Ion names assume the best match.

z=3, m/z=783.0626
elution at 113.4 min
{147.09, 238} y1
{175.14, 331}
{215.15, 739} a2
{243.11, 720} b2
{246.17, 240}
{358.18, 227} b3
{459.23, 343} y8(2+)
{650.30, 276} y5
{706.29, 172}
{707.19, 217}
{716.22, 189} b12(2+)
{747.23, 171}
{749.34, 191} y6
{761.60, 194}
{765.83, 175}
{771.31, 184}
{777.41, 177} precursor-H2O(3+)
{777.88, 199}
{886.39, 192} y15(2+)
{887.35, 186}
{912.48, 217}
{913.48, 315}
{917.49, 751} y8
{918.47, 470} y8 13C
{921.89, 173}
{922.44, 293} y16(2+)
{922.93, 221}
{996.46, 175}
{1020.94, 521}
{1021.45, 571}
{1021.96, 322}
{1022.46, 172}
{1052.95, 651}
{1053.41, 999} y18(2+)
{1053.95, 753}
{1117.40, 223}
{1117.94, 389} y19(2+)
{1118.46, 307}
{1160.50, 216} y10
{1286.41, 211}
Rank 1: IEDM[Oxidation]AM[Oxidation]LTHLNEPAVLYNLK
Confidence in the match: 0.99
Molecular formula: C103H167N25O33S2
Theoretical neutral mass: 2346.1600 Da
Precursor error: +2.6 ppm
From protein: Myosin-3 (Myh3, P13541)
Residues: 88-107
Observed mass: 2346.166 Da
Stretches of unproven order: M6-L10, N11-E12, P13-A14, L16-L19

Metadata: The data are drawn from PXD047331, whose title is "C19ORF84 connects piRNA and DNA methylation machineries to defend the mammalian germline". Sample: Mus musculus. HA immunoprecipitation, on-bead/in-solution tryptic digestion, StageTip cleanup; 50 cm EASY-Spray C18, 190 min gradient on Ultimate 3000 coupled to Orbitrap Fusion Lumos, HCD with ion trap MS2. The protein sample was treated with trypsin for digestion. Instrument: Orbitrap Fusion Lumos; fragmentation: HCD. Fragments were measured at unit resolution, so match them within 0.5 m/z.